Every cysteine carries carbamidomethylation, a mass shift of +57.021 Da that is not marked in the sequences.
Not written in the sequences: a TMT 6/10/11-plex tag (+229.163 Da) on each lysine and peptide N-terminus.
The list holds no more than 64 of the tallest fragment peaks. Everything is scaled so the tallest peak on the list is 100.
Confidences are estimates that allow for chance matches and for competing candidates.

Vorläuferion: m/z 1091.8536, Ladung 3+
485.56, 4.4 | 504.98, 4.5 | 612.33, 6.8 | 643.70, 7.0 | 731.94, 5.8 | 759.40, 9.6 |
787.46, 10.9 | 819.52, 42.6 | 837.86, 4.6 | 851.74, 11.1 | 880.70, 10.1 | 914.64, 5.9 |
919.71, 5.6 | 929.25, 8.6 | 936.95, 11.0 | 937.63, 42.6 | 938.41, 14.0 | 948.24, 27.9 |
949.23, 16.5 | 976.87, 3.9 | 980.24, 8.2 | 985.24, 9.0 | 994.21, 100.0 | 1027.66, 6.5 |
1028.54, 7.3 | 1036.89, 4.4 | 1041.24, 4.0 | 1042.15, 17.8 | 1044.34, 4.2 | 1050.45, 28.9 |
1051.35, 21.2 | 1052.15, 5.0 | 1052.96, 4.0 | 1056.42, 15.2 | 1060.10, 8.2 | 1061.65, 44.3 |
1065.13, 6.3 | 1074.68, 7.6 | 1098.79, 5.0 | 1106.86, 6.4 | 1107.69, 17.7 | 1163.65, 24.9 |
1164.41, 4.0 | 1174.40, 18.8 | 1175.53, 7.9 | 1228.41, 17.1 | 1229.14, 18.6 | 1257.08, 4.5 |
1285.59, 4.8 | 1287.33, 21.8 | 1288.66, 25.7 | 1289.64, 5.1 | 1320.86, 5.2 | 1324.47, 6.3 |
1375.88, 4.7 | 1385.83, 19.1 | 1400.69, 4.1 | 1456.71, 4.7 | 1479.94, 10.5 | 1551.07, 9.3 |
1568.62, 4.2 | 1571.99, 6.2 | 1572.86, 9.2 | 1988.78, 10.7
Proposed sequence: SPVVFCHNDCQEGNILLLEGQENSER
ID confidence: 99%
Modified residues: only the fixed ones | Formula: C134[13C]4H218N39[15N]O48S2 | Calculated mass: 3272.5393 Da | Explained intensity: 46% | Bonds covered: 14 of 25 | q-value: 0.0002 | Protein match: Choline kinase alpha (Chka, O54804) | Location: 294-319 | Protein's organism: Mus musculus | Measured neutral mass: 3272.539 Da | Order not fixed by the main ion series: S1-V4, C6-H7, N8-D9, C10-Q11, G20-E22, N23-R26
Explained peaks:
ion	m/z
y4	504.98
b4	612.33
b5	759.40
b11(2+)	787.46
b12(2+)	851.74
b13(2+)	880.70
b14(2+)	937.63
y8	948.24
y8 iso1	949.23
b15(2+)	994.21
y9-NH3	1044.34
b16(2+)	1050.45
b7	1056.42
b17(2+)	1106.86
b18(2+)	1163.65
y10	1174.40
y10 iso1	1175.53
b19(2+)	1228.41
b9	1285.59
y12	1400.69
y17	1988.78

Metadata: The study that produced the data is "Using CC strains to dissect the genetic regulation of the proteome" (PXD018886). Origin (species): Mus musculus. Conditions of this sample: material: liver; strain: Collaborative Cross inbred strains (mixed); mixed: 10 Collaborative Cross mice of both sexes plus pooled reference channel. The enzyme used for digestion was trypsin. MS2 spectra: CID, acquired on Orbitrap Fusion Lumos. Fragment masses are of low resolution, good to about 0.5 m/z.